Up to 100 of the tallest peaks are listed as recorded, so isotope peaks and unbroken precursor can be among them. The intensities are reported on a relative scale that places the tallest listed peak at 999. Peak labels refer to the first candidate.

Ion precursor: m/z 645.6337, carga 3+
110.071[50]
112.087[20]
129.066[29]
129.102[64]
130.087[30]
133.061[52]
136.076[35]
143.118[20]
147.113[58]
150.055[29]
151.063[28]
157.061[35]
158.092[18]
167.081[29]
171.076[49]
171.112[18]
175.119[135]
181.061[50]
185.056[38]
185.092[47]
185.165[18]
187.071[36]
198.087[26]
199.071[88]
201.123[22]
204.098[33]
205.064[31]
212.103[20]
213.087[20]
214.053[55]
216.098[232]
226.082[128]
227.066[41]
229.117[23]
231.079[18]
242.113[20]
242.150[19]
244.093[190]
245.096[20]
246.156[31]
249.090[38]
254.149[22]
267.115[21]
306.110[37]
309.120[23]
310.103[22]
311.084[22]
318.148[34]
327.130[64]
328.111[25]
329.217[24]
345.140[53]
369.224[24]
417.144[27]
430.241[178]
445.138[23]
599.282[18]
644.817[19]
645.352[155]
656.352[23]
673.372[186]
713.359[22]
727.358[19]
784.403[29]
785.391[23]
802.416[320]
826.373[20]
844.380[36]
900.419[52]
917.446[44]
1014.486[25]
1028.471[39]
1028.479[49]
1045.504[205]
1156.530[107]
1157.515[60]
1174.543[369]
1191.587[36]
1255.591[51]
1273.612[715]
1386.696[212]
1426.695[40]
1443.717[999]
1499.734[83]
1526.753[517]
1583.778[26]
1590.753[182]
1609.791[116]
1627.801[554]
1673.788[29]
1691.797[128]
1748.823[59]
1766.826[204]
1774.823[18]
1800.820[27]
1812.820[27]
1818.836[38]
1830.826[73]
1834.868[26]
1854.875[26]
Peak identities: y1 (175.119); y4 (430.241); y6 (673.372); y7 (802.416); y8 (917.446); y9 (1045.504); y10 (1174.543); y11 (1273.612); y12 (1386.696); y13 (1443.717); y14 (1590.753); y15 (1691.797); b2 (244.093); b3 (345.140); y1-NH3 (158.092); y6-NH3 (656.352); y7-H2O (784.403); y7-NH3 (785.391); y8-NH3 (900.419); y9-NH3 (1028.479); y10-H2O (1156.530); y10-NH3 (1157.515); y11-H2O (1255.591); y13-NH3 (1426.695); y13-H2O++ (713.359); y14-CH4SO (1526.753); y15-CH4SO (1627.801); y15-H2O (1673.788); b2-H2O (226.082); b2-NH3 (227.066); b3-H2O (327.130); b3-NH3 (328.111); a2 (216.098); internal-GL-CO (143.118); internal-GL (171.112); internal-VE-CO (201.123); internal-M[Oxidation]G (205.064); internal-VE (229.117); internal-TM[Oxidation]-H2O (231.079); internal-TM[Oxidation] (249.090); internal-TM[Oxidation]G (306.110); internal-M[Oxidation]GL (318.148); imm(R-NH3) (112.087); b2 iso1 (245.096)
Proposed sequence: NETM[Oxidation]GLVEQDESRPASR
Certainty: 99%
Mods: oxidation on M4 | Molecular formula: C76H127N25O32S | Calculated monoisotopic mass: 1933.8800 Da

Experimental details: The study covers Spodoptera frugiperda and Trichoplusia ni. Sample conditions: strain: Sf21; material: cells; extract: tryptic peptides, high pH reversed-phase prefractionated; method: MaxQuant Andromeda peak list, HCD FTMS. Protease for the digest: trypsin. The software merged each recognised isotope cluster into one peak at charge 1.